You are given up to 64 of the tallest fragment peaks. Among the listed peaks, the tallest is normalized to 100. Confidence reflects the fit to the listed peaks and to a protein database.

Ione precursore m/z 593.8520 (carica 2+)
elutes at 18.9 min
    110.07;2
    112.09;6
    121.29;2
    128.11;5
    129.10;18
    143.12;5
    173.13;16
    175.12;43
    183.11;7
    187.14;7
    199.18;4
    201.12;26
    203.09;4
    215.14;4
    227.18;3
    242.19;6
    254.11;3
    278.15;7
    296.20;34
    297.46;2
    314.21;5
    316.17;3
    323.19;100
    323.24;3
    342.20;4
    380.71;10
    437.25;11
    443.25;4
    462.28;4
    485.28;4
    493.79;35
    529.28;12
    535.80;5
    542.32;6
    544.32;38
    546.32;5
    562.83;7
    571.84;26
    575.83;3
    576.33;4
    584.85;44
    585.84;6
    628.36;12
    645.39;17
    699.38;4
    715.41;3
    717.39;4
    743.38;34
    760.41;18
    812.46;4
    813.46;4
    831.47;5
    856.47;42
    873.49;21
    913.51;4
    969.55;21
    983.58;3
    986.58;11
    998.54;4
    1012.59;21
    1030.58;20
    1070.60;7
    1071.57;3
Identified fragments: y1 175.12; y4 546.32; y5 645.39; y5^2+ 323.19; y6 760.41; y6^2+ 380.71; y7 873.49; y7^2+ 437.25; y8 986.58; y8^2+ 493.79; y9^2+ 544.32; b2 201.12; b3 314.21; b5 542.32; b9 1012.59; y4-NH3 529.28; y5-NH3 628.36; y6-NH3 743.38; y8-NH3 969.55; y8-NH3^2+ 485.28; y9-NH3 1070.60; y9-NH3^2+ 535.80; b2-H2O 183.11; b3-H2O 296.20; a2 173.13; parent-H2O^2+ 584.85; int(TI-CO) 187.14; int(TI) 215.14; int(IL) 227.18; int(ILD) 342.20; int(TILD) 443.25; immonium R-NH3 112.09
Ranked matches:
1. VTILDVNTRR: confident
Mods: none; Calculated mass: 1185.6830 Da; Precursor mass error: +5.5 ppm; Share of listed intensity explained: 73%; Bonds covered: 7 of 9; Source protein: Alanine dehydrogenase (ald, Q6LX40); Neutral mass: 1185.689 Da; Stretches of unproven order: N7-R9

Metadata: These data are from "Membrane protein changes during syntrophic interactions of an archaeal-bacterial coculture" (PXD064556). The study's record names Nitratidesulfovibrio vulgaris str. Hildenborough and Methanococcus maripaludis S2. The peptides result from digestion with trypsin. These are HCD spectra acquired on Orbitrap Exploris 480.